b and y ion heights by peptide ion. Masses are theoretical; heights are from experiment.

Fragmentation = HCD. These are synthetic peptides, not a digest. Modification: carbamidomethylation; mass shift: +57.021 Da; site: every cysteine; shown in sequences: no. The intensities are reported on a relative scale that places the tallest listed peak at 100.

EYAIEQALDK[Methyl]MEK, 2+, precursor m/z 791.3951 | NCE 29
picco 147.113 int. 8 y1+
picco 276.155 int. 9 y2+
picco 293.113 int. 26 b2+
picco 364.150 int. 57 b3+
picco 477.234 int. 10 b4+
picco 549.307 int. 40 y4+
picco 609.824 int. 11 y10++
picco 645.342 int. 67 y11++
picco 777.417 int. 20 y6+
picco 848.455 int. 39 y7+
picco 976.513 int. 45 y8+
picco 1033.484 int. 14 b9+
picco 1105.556 int. 100 y9+
picco 1218.640 int. 21 y10+
picco 1289.677 int. 16 y11+
picco 1435.677 int. 16 b12+

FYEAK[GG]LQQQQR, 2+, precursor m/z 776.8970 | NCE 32
picco 175.119 int. 14 y1+
picco 303.178 int. 14 y2+
picco 311.139 int. 39 b2+
picco 431.236 int. 23 y3+
picco 440.182 int. 20 b3+
picco 511.219 int. 7 b4+
picco 521.791 int. 8 y7++
picco 557.310 int. 9 y8++
picco 559.295 int. 36 y4+
picco 621.831 int. 3 y9++
picco 687.353 int. 68 y5+
picco 703.363 int. 5 y10++
picco 753.357 int. 11 b5+
picco 800.437 int. 100 y6+
picco 866.441 int. 6 b6+
picco 1042.575 int. 45 y7+
picco 1113.612 int. 61 y8+
picco 1242.655 int. 46 y9+
picco 1405.718 int. 3 y10+

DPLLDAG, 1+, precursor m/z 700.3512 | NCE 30
picco 147.076 int. 3 y2+
picco 213.087 int. 10 b2+
picco 262.103 int. 2 y3+
picco 326.171 int. 100 b3+
picco 375.187 int. 10 y4+
picco 439.255 int. 47 b4+
picco 488.271 int. 2 y5+
picco 554.282 int. 32 b5+
picco 585.324 int. 1 y6+
picco 625.319 int. 27 b6+

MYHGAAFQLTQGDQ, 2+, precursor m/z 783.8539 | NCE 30
picco 147.076 int. 100 y1+
picco 262.103 int. 26 y2+
picco 319.125 int. 20 y3+
picco 432.170 int. 18 b3+
picco 447.183 int. 20 y4+
picco 453.700 int. 8 b8++
picco 489.191 int. 8 b4+
picco 510.242 int. 4 b9++
picco 548.231 int. 19 y5+
picco 560.229 int. 20 b5+
picco 560.766 int. 5 b10++
picco 631.266 int. 32 b6+
picco 653.306 int. 5 b12++
picco 661.315 int. 5 y6+
picco 778.334 int. 26 b7+
picco 906.393 int. 48 b8+
picco 1019.477 int. 31 b9+
picco 1120.524 int. 13 b10+
picco 1248.583 int. 7 b11+
picco 1305.604 int. 4 b12+
picco 1420.631 int. 6 b13+

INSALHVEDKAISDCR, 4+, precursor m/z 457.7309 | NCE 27
picco 175.119 int. 6 y1+
picco 228.134 int. 12 b2+
picco 325.650 int. 4 y5++
picco 335.150 int. 35 y2+
picco 425.216 int. 8 y7++
picco 443.879 int. 10 y11+++
picco 450.177 int. 6 y3+
picco 481.573 int. 8 y12+++
picco 482.729 int. 8 y8++
picco 505.252 int. 12 y13+++
picco 534.263 int. 73 y14+++
picco 537.209 int. 51 y4+
picco 547.251 int. 6 y9++
picco 572.277 int. 100 y15+++
picco 589.812 int. 6 b11++
picco 596.785 int. 18 y10++
picco 650.293 int. 27 y5+
picco 665.314 int. 33 y11++
picco 721.330 int. 20 y6+
picco 721.856 int. 16 y12++
picco 757.375 int. 20 y13++
picco 800.891 int. 8 y14++

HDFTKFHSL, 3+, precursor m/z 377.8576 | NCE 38
picco 110.071 int. 100 immonium H
picco 132.102 int. 9 y1+
picco 219.134 int. 4 y2+
picco 253.093 int. 45 b2+
picco 356.193 int. 5 y3+
picco 400.162 int. 8 b3+
picco 501.209 int. 1 b4+

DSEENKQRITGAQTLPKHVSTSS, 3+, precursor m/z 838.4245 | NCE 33
picco 106.050 int. 4 y1+
picco 193.082 int. 39 y2+
picco 203.066 int. 26 b2+
picco 332.109 int. 22 b3+
picco 381.162 int. 9 y4+
picco 421.722 int. 9 y8++
picco 461.151 int. 17 b4+
picco 480.230 int. 9 y5+
picco 494.228 int. 35 b8++
picco 550.770 int. 9 b9++
picco 575.194 int. 9 b5+
picco 601.294 int. 17 b10++
picco 617.289 int. 39 y6+
picco 629.805 int. 9 b11++
picco 665.323 int. 17 b12++
picco 729.353 int. 26 b13++
picco 779.876 int. 26 b14++
picco 836.418 int. 17 b15++
picco 842.437 int. 100 y8+
picco 955.521 int. 13 y9+
picco 1056.568 int. 17 y10+
picco 1067.056 int. 13 b19++